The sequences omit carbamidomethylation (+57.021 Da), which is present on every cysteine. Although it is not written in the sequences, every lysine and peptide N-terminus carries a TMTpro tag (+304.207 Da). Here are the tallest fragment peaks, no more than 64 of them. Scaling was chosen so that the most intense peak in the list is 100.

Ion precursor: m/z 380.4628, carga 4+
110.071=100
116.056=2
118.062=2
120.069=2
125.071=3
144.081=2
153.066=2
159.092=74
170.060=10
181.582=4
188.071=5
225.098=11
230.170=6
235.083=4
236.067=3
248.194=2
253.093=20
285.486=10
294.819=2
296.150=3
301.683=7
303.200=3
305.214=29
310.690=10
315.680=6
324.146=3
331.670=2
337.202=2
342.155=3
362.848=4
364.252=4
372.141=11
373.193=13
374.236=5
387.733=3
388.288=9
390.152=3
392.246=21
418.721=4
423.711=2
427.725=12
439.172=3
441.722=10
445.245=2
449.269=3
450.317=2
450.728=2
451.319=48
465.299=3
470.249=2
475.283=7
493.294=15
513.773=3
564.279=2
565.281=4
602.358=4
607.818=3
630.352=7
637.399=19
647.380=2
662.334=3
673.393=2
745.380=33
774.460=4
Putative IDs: {"STHDHWK": "99%"}
Mass error: -1.0 ppm; Intensity explained: 76%; Backbone bonds with an ion: 6 of 6; From protein: Inorganic pyrophosphatase (PPA1, Q15181); Species: Homo sapiens; Neutral mass: 1517.822 Da; Residues whose order the peaks leave open: none
Marked peaks:
y1	451.319
y2	637.399
y3	774.460
y3²⁺	387.733
y4²⁺	445.245
y5²⁺	513.773
b1	392.246
b2	493.294
b3	630.352
b3²⁺	315.680
b4	745.380
b4²⁺	373.193
b5²⁺	441.722
b5³⁺	294.819
y2-NH3²⁺	310.690
b2-H2O	475.283
a1	364.252
a2	465.299
a3	602.358
int HD-CO	225.098
int HD	253.093
int HW-CO	296.150
int HW	324.146
int HDH	390.152
int DHW	439.172
imm. H	110.071
imm. W	159.092
tag ion	305.214

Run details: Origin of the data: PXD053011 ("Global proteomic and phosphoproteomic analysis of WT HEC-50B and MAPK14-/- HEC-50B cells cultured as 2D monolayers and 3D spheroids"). Organism: Homo sapiens. Experimental condition: strain: HEC-50B; material: cells; time: 12 days culture; extract: phosphopeptides (Fe-NTA enrichment); mixed conditions: wild type and MAPK14 knockout, 2D monolayer and 3D spheroid; fraction: 4. The peptides come from proteins digested with trypsin. Tandem mass spectra were obtained on Orbitrap Exploris 480 by means of HCD fragmentation.